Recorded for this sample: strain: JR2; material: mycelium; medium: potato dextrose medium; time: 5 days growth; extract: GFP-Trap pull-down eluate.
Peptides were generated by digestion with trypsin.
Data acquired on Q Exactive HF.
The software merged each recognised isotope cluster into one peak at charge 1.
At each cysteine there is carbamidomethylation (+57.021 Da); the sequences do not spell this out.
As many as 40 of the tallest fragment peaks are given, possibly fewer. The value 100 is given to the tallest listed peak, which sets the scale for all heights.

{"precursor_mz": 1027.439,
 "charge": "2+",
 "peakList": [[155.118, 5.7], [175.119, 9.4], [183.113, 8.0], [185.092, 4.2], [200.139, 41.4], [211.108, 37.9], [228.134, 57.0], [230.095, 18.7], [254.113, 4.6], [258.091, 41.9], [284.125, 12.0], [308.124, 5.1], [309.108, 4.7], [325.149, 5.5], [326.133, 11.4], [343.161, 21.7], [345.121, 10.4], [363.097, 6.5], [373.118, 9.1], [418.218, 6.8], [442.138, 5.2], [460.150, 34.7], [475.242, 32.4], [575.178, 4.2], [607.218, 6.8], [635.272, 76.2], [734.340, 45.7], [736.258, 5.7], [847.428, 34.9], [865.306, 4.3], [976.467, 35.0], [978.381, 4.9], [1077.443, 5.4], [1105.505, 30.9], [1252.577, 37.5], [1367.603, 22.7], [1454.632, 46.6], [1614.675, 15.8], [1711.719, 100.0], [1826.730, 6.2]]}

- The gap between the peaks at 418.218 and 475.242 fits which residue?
  The spacing of 57.024 matches glycine (G), whose residue mass is 57.021.

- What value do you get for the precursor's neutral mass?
  Taking the proton mass 1.00728 off the m/z and then multiplying by 2 gives 2052.863 Da.

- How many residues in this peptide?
  Number of residues: 17.

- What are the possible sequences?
  NLDPCSDFEELVCGGWR (confidence 99%)

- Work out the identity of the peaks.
  175.119: y1, 418.218: y3, 475.242: y4, 635.272: y5, 734.340: y6, 847.428: y7, 976.467: y8, 1105.505: y9, 1252.577: y10, 1367.603: y11, 1454.632: y12, 1614.675: y13, 1711.719: y14, 1826.730: y15, 228.134: b2, 343.161: b3, 211.108: b2-NH3, 325.149: b3-H2O, 326.133: b3-NH3, 200.139: a2, 230.095: internal-PC-CO, 258.091: internal-PC, 345.121: internal-PCS, 363.097: internal-CSD, 373.118: internal-DPC, 460.150: internal-DPCS, 607.218: internal-PCSDF, 736.258: internal-PCSDFE